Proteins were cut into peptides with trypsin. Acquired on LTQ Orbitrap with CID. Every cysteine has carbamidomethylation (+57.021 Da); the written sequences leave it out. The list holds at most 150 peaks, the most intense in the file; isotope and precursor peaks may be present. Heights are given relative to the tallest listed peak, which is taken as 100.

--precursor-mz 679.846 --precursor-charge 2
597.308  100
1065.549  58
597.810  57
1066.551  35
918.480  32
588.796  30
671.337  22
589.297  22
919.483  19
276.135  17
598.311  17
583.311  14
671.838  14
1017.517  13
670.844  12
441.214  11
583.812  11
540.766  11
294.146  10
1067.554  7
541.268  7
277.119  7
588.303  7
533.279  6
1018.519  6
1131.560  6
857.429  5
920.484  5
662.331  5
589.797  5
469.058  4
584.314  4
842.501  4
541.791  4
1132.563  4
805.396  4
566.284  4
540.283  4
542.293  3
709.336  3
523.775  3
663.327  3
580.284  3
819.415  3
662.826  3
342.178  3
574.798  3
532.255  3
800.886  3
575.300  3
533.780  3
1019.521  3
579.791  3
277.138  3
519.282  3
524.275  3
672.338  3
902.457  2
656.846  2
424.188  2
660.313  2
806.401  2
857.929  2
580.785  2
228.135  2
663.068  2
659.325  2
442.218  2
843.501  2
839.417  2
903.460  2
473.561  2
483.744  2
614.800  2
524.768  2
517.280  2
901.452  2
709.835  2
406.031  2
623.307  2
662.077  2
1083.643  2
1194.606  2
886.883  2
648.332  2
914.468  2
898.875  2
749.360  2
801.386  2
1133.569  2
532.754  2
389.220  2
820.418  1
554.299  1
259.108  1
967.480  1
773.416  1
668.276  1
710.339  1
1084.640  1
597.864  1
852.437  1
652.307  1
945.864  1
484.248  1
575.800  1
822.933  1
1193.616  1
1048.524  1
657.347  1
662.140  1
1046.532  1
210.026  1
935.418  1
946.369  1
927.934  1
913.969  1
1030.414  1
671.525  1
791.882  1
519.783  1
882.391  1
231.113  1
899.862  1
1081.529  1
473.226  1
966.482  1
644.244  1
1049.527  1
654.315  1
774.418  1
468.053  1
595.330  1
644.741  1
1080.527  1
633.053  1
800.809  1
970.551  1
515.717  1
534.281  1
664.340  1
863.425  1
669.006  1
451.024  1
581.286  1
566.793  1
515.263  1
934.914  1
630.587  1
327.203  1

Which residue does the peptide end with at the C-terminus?
Phenylalanine [F].

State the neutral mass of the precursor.
Applying (m/z − 1.00728) × 2 yields 1357.677 Da.

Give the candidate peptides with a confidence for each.
  INNPTHQLFQF (99%)

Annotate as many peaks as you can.
b2 at 228.135 | y2-H2O at 276.135 | y2-NH3 at 277.119 | y2-H2O isotope at 277.138 | y2 at 294.146 | b3 at 342.178 | QLF internal at 389.220 | y3-NH3 at 424.188 | y3 at 441.214 | y3 isotope at 442.218 | QLFQ internal at 517.280 | b9-NH3++ at 524.768 | b9++ at 533.279 | b9++ isotope at 533.780 | b9++ 2nd isotope at 534.281 | b5 at 540.283 | y4 at 554.299 | y9++ at 566.284 | b10-H2O++ at 588.303 | b10-NH3++ at 588.796 | b10-NH3++ isotope at 589.297 | b10-NH3++ 2nd isotope at 589.797 | b10++ at 597.308 | b10++ isotope at 597.810 | b10++ 2nd isotope at 598.311 | y10++ at 623.307 | b6-H2O at 659.325 | b6-NH3 at 660.313 | p-H2O++ at 670.844 | p-NH3++ at 671.337 | p-NH3++ isotope at 671.838 | p-NH3++ 2nd isotope at 672.338 | b7 at 805.396 | b7 isotope at 806.401 | y6 at 819.415 | y6 isotope at 820.418 | b8-NH3 at 901.452 | y7-H2O at 902.457 | y7-H2O isotope at 903.460 | b8 at 918.480 | b8 isotope at 919.483 | b8 2nd isotope at 920.484 | y8 at 1017.517 | y8 isotope at 1018.519 | y8 2nd isotope at 1019.521 | b9-NH3 at 1048.524 | b9-NH3 isotope at 1049.527 | b9 at 1065.549 | b9 isotope at 1066.551 | b9 2nd isotope at 1067.554 | y9 at 1131.560 | y9 isotope at 1132.563 | y9 2nd isotope at 1133.569 | b10 at 1193.616

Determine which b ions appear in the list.
b2, b3, b5, b7, b8, b9 and b10.